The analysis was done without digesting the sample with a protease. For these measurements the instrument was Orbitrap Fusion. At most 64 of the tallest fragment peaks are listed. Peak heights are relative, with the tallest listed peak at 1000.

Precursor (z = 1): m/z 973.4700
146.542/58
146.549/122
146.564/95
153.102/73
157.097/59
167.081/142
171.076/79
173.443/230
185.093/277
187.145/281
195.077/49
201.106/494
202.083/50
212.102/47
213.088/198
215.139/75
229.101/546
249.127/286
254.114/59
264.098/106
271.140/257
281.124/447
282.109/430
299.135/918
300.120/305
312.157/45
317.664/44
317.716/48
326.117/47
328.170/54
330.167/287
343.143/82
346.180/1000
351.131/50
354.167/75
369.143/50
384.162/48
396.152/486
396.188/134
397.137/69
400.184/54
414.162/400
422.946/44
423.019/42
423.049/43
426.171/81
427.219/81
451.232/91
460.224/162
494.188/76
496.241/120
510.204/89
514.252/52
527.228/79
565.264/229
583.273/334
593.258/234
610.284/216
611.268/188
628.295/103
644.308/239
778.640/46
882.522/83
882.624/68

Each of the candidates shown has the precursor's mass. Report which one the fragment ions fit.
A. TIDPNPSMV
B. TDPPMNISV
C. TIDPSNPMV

The answer is C, TIDPSNPMV.

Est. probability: 99%
What each peak is: 187.145 a_2, 215.139 b_2, 249.127 y_2, 281.124 internal PSN-H2O, 282.109 internal DPS-H2O, 299.135 internal PSN, 300.120 internal DPS, 328.170 y_3-H2O, 330.167 b_3, 343.143 internal NPM, 346.180 y_3, 396.188 internal PSNP, 414.162 internal DPSN, 427.219 b_4, 460.224 y_4, 496.241 b_5-H2O, 514.252 b_5, 527.228 internal PSNPM, 610.284 b_6-H2O, 611.268 b_6-NH3, 628.295 b_6, 644.308 y_6